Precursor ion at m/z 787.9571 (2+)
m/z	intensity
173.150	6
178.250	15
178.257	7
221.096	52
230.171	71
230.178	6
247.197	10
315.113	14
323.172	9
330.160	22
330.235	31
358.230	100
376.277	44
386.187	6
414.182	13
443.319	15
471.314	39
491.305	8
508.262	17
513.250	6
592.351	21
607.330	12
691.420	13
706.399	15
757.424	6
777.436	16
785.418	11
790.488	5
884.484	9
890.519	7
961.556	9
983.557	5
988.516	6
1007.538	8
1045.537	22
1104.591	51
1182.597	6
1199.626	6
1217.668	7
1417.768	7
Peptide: (tmt)-QLPGC(cam)VVTDK(tmt) - confident, 99%
PTMs: a TMT 6/10/11-plex tag on the N-terminus, carbamidomethylation on C5 and a TMT 6/10/11-plex tag on K10
Chemical formula: C63[13C]8H121N15[15N]2O20S
Calculated monoisotopic mass: 1573.8904 Da
Error: +5.9 ppm
Organism: Desulfitobacterium hafniense
Precursor neutral mass: 1573.900 Da
Order not fixed by the main ion series: G4-C5
Ion assignments: {"cleaved tag": 230.171, "PGC(cam) internal": 315.113, "a1": 330.235, "b1": 358.230, "y1": 376.277, "PGC(cam)V internal": 414.182, "a2": 443.319, "b2": 471.314, "y2": 491.305, "PGC(cam)VV internal": 513.250, "y3": 592.351, "y4": 691.420, "a5": 757.424, "b5": 785.418, "y5": 790.488, "b6": 884.484, "b7": 983.557, "y7": 1007.538, "y8": 1104.591, "b9-NH3": 1182.597, "b9": 1199.626, "y9": 1217.668}

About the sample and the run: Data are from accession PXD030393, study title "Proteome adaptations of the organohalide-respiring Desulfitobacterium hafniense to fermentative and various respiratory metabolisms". The sample comes from Desulfitobacterium hafniense DCB-2. Conditions of this sample: strain: DCB-2; material: cells; extract: OFF-Gel peptide fraction; fraction: 06. The digesting enzyme was trypsin. The instrument in this experiment was Orbitrap Fusion Lumos; ions were fragmented by HCD.